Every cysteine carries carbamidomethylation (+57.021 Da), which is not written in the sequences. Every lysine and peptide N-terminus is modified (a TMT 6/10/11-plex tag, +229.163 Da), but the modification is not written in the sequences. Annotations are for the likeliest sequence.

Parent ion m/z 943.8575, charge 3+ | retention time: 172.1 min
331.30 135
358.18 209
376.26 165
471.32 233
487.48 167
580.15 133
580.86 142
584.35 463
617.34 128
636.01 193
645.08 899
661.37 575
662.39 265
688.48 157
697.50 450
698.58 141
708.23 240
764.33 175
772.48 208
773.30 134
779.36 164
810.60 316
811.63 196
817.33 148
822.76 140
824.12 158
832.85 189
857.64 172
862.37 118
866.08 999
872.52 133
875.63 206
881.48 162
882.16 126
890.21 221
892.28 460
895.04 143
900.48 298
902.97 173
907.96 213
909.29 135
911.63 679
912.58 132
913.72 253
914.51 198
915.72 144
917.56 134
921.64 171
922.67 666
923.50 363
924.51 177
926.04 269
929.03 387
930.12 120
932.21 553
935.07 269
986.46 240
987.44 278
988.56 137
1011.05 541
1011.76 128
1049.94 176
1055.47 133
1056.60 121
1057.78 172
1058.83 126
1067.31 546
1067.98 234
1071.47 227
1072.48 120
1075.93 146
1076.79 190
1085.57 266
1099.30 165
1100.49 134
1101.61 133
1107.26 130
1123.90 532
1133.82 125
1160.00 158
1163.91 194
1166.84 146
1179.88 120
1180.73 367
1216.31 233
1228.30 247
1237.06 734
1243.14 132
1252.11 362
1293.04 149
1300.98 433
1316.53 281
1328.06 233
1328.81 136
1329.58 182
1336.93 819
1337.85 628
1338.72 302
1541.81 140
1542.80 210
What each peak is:
| m/z | ion |
|---|---|
| 376.26 | y1+ +K |
| 617.34 | y3+ +IQ |
| 688.48 | y4+ +A |
| 817.33 | y5+ +E |
| 645.08 | y9++ |
| 832.85 | y12++ +CTD |
| 890.21 | y13++ +N |
| 1067.31 | y16++ +LLQ |
| 1123.90 | y17++ +I |
| 1237.06 | y19++ +LL |
| 358.18 | b1+ +Q |
| 471.32 | b2+ +L |
| 584.35 | b3+ +L |
| 697.50 | b4+ +I |
| 810.60 | b5+ +L |
| 1541.81 | b11+ |
| 929.03 | b14++ +EGE |
| 1071.47 | b16++ +RE |
| 1107.26 | b17++ +A |
| 1163.91 | b18++ +I |
| 1085.57 | y7-NH3+ |
| 698.58 | b4+ iso1 |
| 811.63 | b5+ iso1 |
Sequences that fit:
  QLLILLQNCTDEGEREAIQK (0.99)
Modified residues: only the fixed ones
Formula: C116[13C]8H211N31[15N]2O39S
Mass error: +1.2 ppm
Cleavages seen: 14 of 19
Residues the ladder does not order: L6-Q7, C9-D11, E12-E14

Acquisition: Sampled organism(s): Homo sapiens. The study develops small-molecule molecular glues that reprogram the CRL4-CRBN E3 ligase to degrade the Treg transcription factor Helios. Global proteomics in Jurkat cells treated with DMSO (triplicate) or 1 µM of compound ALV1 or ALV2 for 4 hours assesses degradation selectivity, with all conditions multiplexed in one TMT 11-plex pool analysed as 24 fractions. The sample: run type: fraction series; strain: Jurkat; material: cells; health: T-cell acute lymphoblastic leukemia cell line; time: 4 hours; tmt channels: vehicle (DMSO) x3, ALV1 1 µM, ALV2 1 µM; fraction: 6. Protease used: trypsin. Precursors were fragmented using CID; instrument: Orbitrap Fusion Lumos. Expect fragment mass errors of up to 0.5 m/z.